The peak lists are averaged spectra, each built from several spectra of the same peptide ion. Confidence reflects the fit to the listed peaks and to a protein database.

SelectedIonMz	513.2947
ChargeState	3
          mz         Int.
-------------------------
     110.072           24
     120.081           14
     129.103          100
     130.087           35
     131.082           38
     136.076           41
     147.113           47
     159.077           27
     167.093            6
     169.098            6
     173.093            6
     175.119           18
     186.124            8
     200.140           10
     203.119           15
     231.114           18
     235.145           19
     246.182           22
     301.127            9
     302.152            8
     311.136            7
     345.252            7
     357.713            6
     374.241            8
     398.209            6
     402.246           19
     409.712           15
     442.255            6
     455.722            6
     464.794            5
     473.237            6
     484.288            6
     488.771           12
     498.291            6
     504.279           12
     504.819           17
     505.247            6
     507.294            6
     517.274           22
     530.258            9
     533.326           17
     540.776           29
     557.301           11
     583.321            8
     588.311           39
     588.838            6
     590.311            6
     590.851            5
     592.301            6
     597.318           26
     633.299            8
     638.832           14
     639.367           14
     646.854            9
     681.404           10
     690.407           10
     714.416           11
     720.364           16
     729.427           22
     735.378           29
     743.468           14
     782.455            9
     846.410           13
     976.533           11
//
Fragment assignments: 110.072 -> H immonium, 129.103 -> y1-H2O, 130.087 -> y1-NH3, 131.082 -> a2, 147.113 -> y1, 159.077 -> b2, 246.182 -> y2, 345.252 -> y3, 398.209 -> b7++, 455.722 -> b8++, 484.288 -> y13+++, 504.819 -> y9++, 507.294 -> prec-H2O+++, 530.258 -> b5, 540.776 -> b10++, 588.311 -> b11-H2O++, 597.318 -> b11++, 646.854 -> b12++, 681.404 -> y12-H2O++, 690.407 -> y12++, 743.468 -> y7
First choice: SAAK[Carboxymethyl]NHKDVAIVVK, probability 99%
Elemental formula: C67H116N20O21
Theoretical neutral mass: 1536.8624 Da
Share of listed intensity explained: 49%
Backbone bonds with an ion: 9 of 13
Source protein: Bifunctional purine biosynthesis protein PurH (purH, P15639)
Location: 136-149
Taxon: Escherichia coli
Residues whose order the peaks leave open: A3-N5, H6-K7, V9-A10

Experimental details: The sample is from Escherichia coli. The fragments were produced by HCD.